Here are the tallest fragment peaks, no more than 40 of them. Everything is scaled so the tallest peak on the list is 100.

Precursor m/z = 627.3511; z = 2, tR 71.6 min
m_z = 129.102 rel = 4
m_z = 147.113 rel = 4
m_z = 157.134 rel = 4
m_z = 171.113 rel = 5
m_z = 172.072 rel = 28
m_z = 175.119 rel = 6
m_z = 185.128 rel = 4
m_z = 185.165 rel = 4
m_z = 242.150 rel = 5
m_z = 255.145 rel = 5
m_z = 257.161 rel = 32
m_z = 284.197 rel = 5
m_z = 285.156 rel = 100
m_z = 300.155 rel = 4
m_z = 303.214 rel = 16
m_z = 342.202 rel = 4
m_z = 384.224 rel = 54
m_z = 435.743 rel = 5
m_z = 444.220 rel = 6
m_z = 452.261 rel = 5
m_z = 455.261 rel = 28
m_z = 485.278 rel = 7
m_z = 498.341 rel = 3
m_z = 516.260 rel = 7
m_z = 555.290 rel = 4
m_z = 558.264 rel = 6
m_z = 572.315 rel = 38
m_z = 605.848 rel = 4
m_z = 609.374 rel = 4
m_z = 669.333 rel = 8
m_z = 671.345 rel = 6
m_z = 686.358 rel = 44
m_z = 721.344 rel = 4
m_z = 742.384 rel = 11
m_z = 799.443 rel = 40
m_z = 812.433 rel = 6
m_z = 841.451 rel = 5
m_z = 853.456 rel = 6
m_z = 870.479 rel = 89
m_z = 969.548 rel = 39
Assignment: [Carbamyl]-GALVAINPGDRK
P(correct): 0.99
Chemical formula: C53H92N18O17
Precursor mass error: -0.9 ppm
Matched intensity: 86%
Bonds covered: 8 of 11
Protein match: Thiopurine S-methyltransferase (TPMT, P51580)
Position in protein: 153-164
Organism: Homo sapiens
Order taken from the database: G1-A2, P8-D10
Peaks accounted for:
147.113  y1 +K
303.214  y2 +R
572.315  y5 +PGD
686.358  y6 +N
799.443  y7 +I
870.479  y8 +A
435.743  y8++
969.548  y9 +V
485.278  y9++
172.072  b2 +[Carbamyl]-GA
285.156  b3 +L
384.224  b4 +V
455.261  b5 +A
129.102  y1-H2O
555.290  y5-NH3
669.333  y6-NH3
853.456  y8-NH3
257.161  a3
157.134  internal AL-CO
171.113  internal VA
185.128  internal AL
284.197  internal ALV

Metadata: Sample species: Homo sapiens. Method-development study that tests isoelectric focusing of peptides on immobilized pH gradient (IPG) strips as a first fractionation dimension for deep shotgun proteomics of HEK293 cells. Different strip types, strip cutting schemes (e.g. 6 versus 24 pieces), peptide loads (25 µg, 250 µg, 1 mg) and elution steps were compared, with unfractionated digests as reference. Conditions of this sample: run type: fraction series; strain: HEK293; material: cells; dose: 250 µg peptide; fraction: 05. Peptides were produced with trypsin as the protease. Fragmented by HCD.